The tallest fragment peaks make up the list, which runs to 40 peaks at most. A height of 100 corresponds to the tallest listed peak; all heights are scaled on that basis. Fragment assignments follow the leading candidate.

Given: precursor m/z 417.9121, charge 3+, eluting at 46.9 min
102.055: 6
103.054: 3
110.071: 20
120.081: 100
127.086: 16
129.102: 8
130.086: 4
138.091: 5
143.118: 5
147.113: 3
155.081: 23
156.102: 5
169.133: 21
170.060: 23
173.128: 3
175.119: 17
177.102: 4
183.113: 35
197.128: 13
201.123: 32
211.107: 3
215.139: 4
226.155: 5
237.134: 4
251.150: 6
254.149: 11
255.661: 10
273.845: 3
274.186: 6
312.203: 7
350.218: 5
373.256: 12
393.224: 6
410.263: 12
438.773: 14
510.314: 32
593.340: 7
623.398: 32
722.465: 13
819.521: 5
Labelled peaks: a1 = 102.055, imm(H) = 110.071, imm(F) = 120.081, int. GP-28 = 127.086, int. GP = 155.081, int. PV-28 = 169.133, y1 = 175.119, int. PV = 197.128, a2 = 201.123, b2-18 = 211.107, int. HV = 237.134, int. LH = 251.150, int. GPV = 254.149, y4^2 = 255.661, y2 = 274.186, y5^2 = 312.203, int. VLH = 350.218, y3 = 373.256, y7^2 = 410.263, y8^2 = 438.773, y4 = 510.314, y5 = 623.398, y6 = 722.465, y7 = 819.521
Putative IDs:
1. EVFGPVLHVVR | 99%
Formula: C59H94N16O14 | Monoisotopic mass: 1250.7135 Da | Mass error: +0.7 ppm | Bonds covered: 8 of 10 | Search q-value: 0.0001 | Protein match: Bifunctional protein PutA (putA, P09546) | Position in protein: 1018-1028 | Order not fixed by the main ion series: E1-F3

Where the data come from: Biological source: Escherichia coli. Digestion: trypsin. MS2 spectra: HCD, acquired on Q Exactive.